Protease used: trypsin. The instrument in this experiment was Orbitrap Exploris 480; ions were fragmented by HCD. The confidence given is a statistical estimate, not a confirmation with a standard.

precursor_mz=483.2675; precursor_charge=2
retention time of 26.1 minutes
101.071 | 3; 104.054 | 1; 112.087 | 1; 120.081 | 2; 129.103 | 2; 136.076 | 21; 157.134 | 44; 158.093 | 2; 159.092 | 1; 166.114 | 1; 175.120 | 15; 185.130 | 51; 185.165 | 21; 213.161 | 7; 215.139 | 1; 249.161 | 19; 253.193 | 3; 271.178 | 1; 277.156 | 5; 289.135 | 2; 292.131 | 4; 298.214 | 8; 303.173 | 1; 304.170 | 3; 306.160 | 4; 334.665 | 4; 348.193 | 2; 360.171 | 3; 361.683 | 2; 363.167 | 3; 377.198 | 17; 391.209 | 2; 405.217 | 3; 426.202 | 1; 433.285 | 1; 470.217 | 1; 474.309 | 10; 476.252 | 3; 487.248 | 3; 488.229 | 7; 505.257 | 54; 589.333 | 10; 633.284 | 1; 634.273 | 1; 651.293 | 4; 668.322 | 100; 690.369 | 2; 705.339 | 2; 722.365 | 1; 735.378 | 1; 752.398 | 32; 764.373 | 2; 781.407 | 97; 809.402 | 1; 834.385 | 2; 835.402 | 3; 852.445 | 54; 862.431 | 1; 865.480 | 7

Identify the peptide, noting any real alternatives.
1) LALYQAMR: 99%

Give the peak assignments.
  101.071 imm(Q)
  104.054 imm(M)
  112.087 imm(R-NH3)
  136.076 imm(Y)
  157.134 a2
  158.093 y1-NH3
  175.120 y1
  185.130 b2
  249.161 internal LY-CO
  277.156 internal LY
  289.135 y2-NH3
  292.131 internal YQ
  298.214 b3
  306.160 y2
  334.665 y5²⁺
  348.193 internal ALY
  360.171 y3-NH3
  363.167 internal YQA
  377.198 y3
  391.209 y6²⁺
  405.217 internal LYQ
  476.252 internal ALYQ
  487.248 y4-H2O
  488.229 y4-NH3
  505.257 y4
  589.333 b5
  651.293 y5-NH3
  668.322 y5
  764.373 y6-NH3
  781.407 y6
  852.445 y7

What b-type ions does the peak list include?
b2, b3 and b5.